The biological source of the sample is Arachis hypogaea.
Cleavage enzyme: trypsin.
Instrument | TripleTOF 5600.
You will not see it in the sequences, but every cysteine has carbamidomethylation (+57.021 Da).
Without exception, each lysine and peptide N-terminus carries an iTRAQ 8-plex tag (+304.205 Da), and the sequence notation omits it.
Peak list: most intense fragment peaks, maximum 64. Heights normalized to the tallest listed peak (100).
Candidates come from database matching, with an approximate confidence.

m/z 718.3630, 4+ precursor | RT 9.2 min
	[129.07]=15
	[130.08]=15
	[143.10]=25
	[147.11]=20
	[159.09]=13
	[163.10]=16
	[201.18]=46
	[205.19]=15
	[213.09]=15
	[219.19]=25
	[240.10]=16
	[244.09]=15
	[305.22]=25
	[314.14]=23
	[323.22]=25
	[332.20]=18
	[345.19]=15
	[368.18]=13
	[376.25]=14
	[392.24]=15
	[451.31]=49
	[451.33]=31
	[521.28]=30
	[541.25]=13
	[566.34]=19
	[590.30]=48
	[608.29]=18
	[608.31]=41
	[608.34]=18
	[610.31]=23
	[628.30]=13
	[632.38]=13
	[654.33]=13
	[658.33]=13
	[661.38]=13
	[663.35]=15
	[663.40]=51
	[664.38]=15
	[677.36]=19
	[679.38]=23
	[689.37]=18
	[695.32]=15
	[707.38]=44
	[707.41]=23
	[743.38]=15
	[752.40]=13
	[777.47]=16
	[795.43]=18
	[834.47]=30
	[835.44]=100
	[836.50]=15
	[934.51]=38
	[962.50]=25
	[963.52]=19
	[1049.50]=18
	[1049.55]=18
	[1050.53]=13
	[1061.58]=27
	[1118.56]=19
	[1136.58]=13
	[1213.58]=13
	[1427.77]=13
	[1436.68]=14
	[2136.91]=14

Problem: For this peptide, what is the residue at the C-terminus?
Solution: K, lysine.

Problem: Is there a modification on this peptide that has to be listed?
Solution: Negative.

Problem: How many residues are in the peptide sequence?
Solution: It contains 23 residues.

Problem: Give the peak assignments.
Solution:
- y1, 451.33
- y2, 566.34
- y3, 663.40
- y3²⁺, 332.20
- y5, 834.47
- y7, 962.50
- y8, 1061.58
- b1, 392.24
- b2, 521.28
- b3, 608.31
- b4, 707.38
- b5, 835.44
- b6, 934.51
- b7, 1049.55
- b8, 1136.58
- y12-H2O, 1427.77
- b3-H2O, 590.30
- b4-H2O, 689.37
- b8-H2O, 1118.56
- GQQ internal, 314.14

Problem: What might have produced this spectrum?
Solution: SESVQVDSTSTAGQQVGAGNPDK
Confidence: 99%

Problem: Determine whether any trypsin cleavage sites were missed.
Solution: There are none.

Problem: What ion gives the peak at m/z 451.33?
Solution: The ion at m/z 451.33 is y1, corresponding to the last residue (K), charge 1+.

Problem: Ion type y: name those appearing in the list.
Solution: y1, y2, y3, y5, y7 and y8.